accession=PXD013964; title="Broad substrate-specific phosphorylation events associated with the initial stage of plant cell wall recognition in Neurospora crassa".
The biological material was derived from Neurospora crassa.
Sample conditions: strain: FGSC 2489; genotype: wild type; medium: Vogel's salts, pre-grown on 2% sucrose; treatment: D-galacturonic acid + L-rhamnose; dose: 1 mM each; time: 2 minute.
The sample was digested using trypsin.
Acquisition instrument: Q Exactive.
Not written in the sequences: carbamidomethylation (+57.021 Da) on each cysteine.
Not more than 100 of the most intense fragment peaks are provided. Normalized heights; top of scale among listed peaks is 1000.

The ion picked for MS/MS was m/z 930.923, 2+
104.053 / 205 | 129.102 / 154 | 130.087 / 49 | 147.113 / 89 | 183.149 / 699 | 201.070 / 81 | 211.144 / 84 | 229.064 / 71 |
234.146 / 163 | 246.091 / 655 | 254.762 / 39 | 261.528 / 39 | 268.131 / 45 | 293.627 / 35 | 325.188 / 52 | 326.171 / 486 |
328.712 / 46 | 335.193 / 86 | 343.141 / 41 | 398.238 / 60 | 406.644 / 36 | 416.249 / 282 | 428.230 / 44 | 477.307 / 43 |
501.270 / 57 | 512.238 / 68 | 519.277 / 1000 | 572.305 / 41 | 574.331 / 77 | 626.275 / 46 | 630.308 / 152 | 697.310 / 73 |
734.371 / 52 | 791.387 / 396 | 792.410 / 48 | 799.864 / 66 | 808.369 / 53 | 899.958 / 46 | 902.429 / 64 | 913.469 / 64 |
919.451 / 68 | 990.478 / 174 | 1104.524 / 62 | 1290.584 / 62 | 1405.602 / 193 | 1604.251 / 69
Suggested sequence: MNPIDGENAQGSQPSTSK (0.99)
Calculated monoisotopic mass: 1859.8320 Da; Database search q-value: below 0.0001; Protein: Ubiquitin carboxyl-terminal hydrolase (NCU01919, Q7SH87); Protein positions: 381-398
Ions assigned:
y1: 147.113
y2: 234.146
y3: 335.193
y5: 519.277
y7: 734.371
y8: 791.387
y9: 919.451
y10: 990.478
y11: 1104.524
y13: 1290.584
y14: 1405.602
y16^2+: 808.369
b2: 246.091
b3: 343.141
y1-H2O: 129.102
y1-NH3: 130.087
y5-H2O: 501.270
y6-NH3: 630.308
y9-NH3: 902.429
y16-NH3^2+: 799.864
b2-NH3: 229.064
internal PI-CO: 183.149
internal PI: 211.144
internal NPI: 325.188
internal PID: 326.171
internal PIDGE: 512.238
internal PIDGEN: 626.275
immonium M: 104.053